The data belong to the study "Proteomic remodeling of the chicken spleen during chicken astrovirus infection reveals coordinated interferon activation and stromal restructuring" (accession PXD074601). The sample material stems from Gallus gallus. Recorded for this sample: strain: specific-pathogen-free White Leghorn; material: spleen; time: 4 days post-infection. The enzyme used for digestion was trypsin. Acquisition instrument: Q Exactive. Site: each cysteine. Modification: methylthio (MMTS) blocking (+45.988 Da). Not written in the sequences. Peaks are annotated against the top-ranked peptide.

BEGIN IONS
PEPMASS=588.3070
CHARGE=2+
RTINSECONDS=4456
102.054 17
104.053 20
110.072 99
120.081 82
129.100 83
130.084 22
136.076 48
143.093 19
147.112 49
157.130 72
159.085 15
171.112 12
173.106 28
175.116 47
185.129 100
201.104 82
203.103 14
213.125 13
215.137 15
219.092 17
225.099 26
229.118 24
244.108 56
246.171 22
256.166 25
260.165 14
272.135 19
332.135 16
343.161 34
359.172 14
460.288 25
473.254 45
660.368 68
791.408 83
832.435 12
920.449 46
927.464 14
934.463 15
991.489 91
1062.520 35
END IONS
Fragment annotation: 460.288 (y4), 660.368 (y6), 791.408 (y7), 920.449 (y8), 991.489 (y9), 1062.520 (y10), 185.129 (b2), 256.166 (b3), 102.054 (imm. E), 104.053 (imm. M)
Match: LAAEMAELTAR (confidence 99%)
Modified residues: none
Mass error: -1.8 ppm
Intensity explained: 33%
Backbone bonds with an ion: 6 of 10
From protein: Moesin (MSN, A0A1D5NYK7)
Residues: 417-427
Organism: Gallus gallus
Precursor neutral mass: 1174.599 Da
Specificity: one end was not made by the enzyme